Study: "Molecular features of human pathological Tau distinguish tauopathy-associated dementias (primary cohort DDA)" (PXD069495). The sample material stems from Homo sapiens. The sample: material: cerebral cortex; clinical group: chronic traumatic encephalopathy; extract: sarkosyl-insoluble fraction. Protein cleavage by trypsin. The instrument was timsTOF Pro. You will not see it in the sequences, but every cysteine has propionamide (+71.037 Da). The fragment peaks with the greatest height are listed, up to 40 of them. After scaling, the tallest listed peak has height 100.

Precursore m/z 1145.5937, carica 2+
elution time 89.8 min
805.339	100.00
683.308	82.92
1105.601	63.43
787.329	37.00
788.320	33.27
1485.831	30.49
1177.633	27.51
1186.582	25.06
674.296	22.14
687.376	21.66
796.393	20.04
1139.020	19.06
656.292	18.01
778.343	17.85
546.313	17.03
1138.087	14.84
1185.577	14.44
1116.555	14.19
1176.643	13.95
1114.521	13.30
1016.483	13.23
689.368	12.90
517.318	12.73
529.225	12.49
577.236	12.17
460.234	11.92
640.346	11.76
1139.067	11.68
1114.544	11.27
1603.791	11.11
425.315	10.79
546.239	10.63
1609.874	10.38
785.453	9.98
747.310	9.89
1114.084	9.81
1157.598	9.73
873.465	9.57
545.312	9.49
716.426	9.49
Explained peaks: 683.308 -> y5 | 796.393 -> y6 | 1105.601 -> y9 | 1176.643 -> y10 | 1485.831 -> y13 | 546.239 -> b5 | 674.296 -> b6 | 805.339 -> b7 | 1114.544 -> b10 | 1185.577 -> b11 | 656.292 -> b6-H2O | 787.329 -> b7-H2O | 788.320 -> b7-NH3
First choice: EVTDTQMPLVAPVILPEM[Oxidation]YK
P(correct): 0.90
Calculated monoisotopic mass: 2289.1636 Da
Intensity explained: 55%
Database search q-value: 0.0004
Measured neutral mass: 2289.173 Da